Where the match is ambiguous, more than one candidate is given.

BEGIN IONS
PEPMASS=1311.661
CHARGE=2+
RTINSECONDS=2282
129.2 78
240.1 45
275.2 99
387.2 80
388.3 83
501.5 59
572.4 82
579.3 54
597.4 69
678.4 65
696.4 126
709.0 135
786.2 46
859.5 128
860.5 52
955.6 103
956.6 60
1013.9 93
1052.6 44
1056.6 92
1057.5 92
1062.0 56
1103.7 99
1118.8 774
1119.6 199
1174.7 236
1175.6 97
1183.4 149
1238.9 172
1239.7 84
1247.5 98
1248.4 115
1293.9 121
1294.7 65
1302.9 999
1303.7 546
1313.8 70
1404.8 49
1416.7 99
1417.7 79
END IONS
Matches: {"EKEPIVGSTDYGKDEDSAEALLKK": "confident"}
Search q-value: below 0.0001; Protein match: Spectrin alpha chain, non-erythrocytic 1 (Sptan1, P16546); Taxon: Mus musculus; Precursor neutral mass: 2621.307 Da
Peaks accounted for:
275.2 y2
388.3 y3
501.5 y4
572.4 y5
859.5 y8
1103.7 y10
1013.9 y19^2
1118.8 y21^2
1183.4 y22^2
1247.5 y23^2
387.2 b3
597.4 b5
696.4 b6
1056.6 b10
1404.8 b13
129.2 y1-H2O
240.1 b2-H2O
579.3 b5-H2O
678.4 b6-H2O
1052.6 b20-H2O^2
1302.9 parent-H2O^2
860.5 y8 13C

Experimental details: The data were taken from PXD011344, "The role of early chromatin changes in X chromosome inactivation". The sample was taken from Mus musculus. Experimental condition: strain: TX1072 female embryonic stem cell line or derived clone; material: embryonic stem cell nuclear extract; extract: anti-FLAG immunoprecipitation, on-bead digest. The proteins underwent trypsin digestion. Fragment spectra were generated by HCD and measured on Orbitrap Fusion. Expect fragment mass errors of up to 0.5 m/z.